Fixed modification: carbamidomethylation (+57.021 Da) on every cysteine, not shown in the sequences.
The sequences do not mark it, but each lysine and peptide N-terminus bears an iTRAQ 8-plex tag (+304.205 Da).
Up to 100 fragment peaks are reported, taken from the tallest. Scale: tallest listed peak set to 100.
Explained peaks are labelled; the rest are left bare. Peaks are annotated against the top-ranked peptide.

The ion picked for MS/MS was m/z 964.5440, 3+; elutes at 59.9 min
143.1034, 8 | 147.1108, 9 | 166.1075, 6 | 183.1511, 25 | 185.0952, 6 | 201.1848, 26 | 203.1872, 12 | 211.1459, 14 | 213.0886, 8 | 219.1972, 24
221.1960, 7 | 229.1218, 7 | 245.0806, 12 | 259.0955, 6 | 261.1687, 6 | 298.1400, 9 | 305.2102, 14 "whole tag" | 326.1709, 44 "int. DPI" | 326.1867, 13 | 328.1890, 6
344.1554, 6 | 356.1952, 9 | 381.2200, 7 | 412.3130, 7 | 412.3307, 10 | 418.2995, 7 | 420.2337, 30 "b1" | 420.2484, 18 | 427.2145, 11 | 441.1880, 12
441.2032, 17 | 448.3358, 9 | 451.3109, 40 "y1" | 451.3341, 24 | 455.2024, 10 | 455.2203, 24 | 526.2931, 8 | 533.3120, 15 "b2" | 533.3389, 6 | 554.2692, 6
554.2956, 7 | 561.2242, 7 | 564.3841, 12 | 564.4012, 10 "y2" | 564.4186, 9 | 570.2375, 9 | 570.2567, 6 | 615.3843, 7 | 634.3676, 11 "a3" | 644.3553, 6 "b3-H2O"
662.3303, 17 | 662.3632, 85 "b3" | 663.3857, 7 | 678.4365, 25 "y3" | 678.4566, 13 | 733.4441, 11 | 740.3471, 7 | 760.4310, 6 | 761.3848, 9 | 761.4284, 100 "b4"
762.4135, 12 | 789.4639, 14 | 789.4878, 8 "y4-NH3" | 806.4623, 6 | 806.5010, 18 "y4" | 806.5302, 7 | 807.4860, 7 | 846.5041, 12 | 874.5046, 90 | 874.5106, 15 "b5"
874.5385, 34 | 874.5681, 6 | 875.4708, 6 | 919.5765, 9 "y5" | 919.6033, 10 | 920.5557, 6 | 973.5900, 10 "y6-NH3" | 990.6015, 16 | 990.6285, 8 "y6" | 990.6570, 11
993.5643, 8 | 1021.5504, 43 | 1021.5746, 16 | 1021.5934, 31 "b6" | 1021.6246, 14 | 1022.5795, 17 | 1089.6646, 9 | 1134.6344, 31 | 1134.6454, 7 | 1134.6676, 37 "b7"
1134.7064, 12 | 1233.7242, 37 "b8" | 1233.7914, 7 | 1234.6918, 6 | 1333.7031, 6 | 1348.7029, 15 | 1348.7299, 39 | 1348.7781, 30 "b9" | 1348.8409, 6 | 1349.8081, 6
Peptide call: DLEVLFLVDPIDEVAIQNLK
Reliability: almost certain, 99%
PTMs: only the fixed ones
Monoisotopic mass: 2890.6517 Da
Mass error: -14.3 ppm
Cleavages seen: 15 of 19
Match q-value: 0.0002
Precursor neutral mass: 2890.610 Da
Residues whose order the peaks leave open: P10-V14

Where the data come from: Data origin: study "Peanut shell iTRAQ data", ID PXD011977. Sample from Arachis hypogaea. Sample details: run type: fraction series; material: shell; extract: high-pH reversed-phase peptide fraction; itraq channels: mixed treatment conditions. Proteins were proteolysed with trypsin. Measurements were performed with TripleTOF 5600 as the instrument.